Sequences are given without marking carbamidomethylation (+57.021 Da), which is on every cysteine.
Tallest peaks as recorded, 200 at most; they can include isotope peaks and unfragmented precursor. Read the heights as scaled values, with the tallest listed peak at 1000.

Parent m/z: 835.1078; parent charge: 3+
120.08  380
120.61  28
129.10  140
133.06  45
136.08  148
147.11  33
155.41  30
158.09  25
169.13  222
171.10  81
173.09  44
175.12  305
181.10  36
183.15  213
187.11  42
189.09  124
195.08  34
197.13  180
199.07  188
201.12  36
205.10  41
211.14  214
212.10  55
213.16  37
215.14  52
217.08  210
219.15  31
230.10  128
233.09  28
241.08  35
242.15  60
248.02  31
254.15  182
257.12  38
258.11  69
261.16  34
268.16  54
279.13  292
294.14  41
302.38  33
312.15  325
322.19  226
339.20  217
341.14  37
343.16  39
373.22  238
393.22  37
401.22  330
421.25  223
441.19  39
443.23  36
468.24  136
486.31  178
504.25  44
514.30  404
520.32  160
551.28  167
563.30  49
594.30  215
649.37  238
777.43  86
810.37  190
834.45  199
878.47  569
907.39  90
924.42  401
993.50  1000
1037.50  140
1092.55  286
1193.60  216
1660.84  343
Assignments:
y1 +R: 175.12
y2 +F: 322.19
y3 +V: 421.25
y4 +V: 520.32
y5 +E: 649.37
y6 +Q: 777.43
y7 +T: 878.47
y8 +D: 993.50
y10 +TV: 1193.60
y14: 1660.84
b2 +DT: 217.08
y1-NH3: 158.09
b2-H2O: 199.07
b3-H2O: 312.15
a2: 189.09
PV-CO internal: 169.13
LP-CO internal: 183.15
PV internal: 197.13
TV internal: 201.12
GF internal: 205.10
LP internal: 211.14
TL internal: 215.14
IQ internal: 242.15
PVG internal: 254.15
QE internal: 258.11
FI internal: 261.16
PIQ internal: 339.20
PVGF internal: 401.22
PIQE internal: 468.24
PVGFI internal: 514.30
Imm-F: 120.08
Peptide matches: {"DTLPVGFIPIQETVDTQEVVFR": 0.99}
Modified residues: none
Formula: C114H179N27O36
Theoretical neutral mass: 2502.3006 Da
Error: +0.4 ppm
Neutral mass: 2502.302 Da

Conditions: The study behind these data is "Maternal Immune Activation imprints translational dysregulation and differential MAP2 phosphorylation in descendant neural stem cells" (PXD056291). Biological source: Mus musculus. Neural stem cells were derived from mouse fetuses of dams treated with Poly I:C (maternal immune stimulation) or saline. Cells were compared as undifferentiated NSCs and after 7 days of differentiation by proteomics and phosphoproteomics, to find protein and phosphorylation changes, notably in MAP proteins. Sample conditions: material: neural stem cell line from fetal forebrain. The protein sample was treated with trypsin for digestion. Instrument for these spectra: Q Exactive.